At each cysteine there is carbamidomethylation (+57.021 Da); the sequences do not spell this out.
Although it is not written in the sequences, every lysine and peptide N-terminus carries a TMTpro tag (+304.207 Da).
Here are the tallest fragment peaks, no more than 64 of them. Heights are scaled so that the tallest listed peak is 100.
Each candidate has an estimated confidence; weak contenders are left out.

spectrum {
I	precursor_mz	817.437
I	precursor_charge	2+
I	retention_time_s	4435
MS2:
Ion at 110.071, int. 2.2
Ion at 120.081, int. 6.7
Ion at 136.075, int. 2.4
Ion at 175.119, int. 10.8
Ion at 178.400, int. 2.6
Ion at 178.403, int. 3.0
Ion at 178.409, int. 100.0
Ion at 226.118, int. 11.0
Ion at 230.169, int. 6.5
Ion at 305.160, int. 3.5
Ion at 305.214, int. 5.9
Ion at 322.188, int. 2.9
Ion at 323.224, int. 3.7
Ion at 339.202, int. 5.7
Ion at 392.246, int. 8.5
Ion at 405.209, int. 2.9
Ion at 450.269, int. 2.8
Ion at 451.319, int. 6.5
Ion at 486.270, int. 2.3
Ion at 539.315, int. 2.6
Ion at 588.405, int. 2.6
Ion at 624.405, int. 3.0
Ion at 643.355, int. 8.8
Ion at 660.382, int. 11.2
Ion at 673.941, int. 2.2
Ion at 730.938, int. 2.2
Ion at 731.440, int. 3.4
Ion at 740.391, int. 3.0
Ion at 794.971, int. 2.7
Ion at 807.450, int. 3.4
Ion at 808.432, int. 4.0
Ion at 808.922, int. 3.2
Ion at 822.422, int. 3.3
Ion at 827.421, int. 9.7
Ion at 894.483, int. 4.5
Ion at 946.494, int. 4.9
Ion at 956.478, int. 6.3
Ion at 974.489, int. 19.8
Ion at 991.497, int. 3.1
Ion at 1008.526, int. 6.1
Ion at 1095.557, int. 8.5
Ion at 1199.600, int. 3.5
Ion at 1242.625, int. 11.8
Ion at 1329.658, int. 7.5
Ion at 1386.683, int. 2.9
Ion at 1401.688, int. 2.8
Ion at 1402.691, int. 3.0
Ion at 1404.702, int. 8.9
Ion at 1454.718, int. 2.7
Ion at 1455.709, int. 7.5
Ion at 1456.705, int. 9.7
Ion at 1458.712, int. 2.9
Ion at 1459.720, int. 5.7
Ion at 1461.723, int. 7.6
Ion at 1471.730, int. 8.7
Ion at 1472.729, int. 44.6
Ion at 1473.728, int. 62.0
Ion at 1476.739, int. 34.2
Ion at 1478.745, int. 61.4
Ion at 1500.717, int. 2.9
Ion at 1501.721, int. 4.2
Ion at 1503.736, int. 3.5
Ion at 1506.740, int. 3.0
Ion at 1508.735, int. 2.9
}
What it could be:
1. SFSNSFPQIFR [0.99]
PTMs: only the fixed ones
Monoisotopic mass: 1632.8585 Da
Explained intensity: 26%
Backbone bonds with an ion: 9 of 10
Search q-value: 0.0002
Neutral mass: 1632.859 Da
Cleavage: one end was not made by the enzyme
Order taken from the database: P7-Q8
Peak identities: b6 (974.489) | y10 (1242.625) | y5 (660.382) | y1 (175.119) | b5 (827.421) | y5-NH3 (643.355) | y9 (1095.557) | b1 (392.246) | imm. F (120.081) | b6-H2O (956.478) | y8 (1008.526) | cleaved tag (305.214) | internal-PQI (339.202) | a6 (946.494) | y7 (894.483) | prec-H2O 2+ (808.432) | b8 (1199.600) | y2-NH3 (305.160) | y6 (807.450) | prec-NH3 2+ (808.922) | y8-NH3 (991.497) | b4 (740.391) | y2 (322.188) | b2 (539.315) | internal-FPQI (486.270)

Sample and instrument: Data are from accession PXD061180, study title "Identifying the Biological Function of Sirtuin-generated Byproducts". The sample originates from Homo sapiens. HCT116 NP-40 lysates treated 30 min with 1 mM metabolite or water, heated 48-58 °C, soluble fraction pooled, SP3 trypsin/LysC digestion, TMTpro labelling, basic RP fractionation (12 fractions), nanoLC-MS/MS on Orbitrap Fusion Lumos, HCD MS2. The protease here was trypsin. Peptides were fragmented with HCD and the spectra were recorded on Orbitrap Fusion Lumos.